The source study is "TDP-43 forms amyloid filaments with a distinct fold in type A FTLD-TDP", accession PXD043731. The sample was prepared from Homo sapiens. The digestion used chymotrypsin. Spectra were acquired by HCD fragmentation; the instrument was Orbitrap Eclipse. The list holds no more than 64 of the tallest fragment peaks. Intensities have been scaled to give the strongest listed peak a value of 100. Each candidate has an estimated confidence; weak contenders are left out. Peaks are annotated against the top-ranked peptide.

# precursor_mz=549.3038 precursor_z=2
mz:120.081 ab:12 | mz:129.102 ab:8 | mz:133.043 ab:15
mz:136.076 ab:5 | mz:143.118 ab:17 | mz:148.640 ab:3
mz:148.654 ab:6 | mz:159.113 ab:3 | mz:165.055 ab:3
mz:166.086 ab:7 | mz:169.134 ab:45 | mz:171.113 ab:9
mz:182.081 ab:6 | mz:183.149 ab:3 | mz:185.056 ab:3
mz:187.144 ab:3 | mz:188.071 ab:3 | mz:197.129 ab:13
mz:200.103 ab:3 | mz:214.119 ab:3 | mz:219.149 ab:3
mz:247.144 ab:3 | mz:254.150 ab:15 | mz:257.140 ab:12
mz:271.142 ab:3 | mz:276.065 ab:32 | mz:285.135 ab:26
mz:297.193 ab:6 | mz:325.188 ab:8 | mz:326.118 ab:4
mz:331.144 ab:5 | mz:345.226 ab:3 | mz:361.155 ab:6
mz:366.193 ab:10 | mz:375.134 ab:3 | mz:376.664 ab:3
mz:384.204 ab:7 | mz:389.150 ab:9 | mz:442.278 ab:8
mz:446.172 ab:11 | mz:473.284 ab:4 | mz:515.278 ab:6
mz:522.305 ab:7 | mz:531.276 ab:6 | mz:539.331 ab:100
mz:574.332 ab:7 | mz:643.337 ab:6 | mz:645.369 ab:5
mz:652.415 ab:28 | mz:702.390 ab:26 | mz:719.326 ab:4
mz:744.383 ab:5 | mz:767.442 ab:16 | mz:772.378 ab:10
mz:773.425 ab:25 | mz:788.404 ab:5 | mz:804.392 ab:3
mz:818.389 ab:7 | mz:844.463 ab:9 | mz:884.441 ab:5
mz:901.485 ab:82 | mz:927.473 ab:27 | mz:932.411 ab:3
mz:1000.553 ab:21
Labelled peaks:
- y3 +RGL, 345.226
- y5 +GA, 473.284
- y6 +T, 574.332
- y7 +A, 645.369
- y8 +G, 702.390
- y9 +A, 773.425
- y10 +A, 844.463
- y11 +G, 901.485
- y12 +V, 1000.553
- b2 +PV, 197.129
- b3 +G, 254.150
- b4 +A, 325.188
- y2-H2O, 171.113
- a2, 169.134
- a4, 297.193
- int. GAA, 200.103
- int. AAGA, 271.142
Possible identities:
1. PVGAAGATGARGL	0.90
Modifications: none; Formula: C46H80N16O15; Error: -5.3 ppm; Protein: Collagen alpha-2(I) chain (COL1A2, P08123); Position in protein: 332-344; Taxon: Homo sapiens; Neutral mass: 1096.593 Da; Peptide ends: one end was not made by the enzyme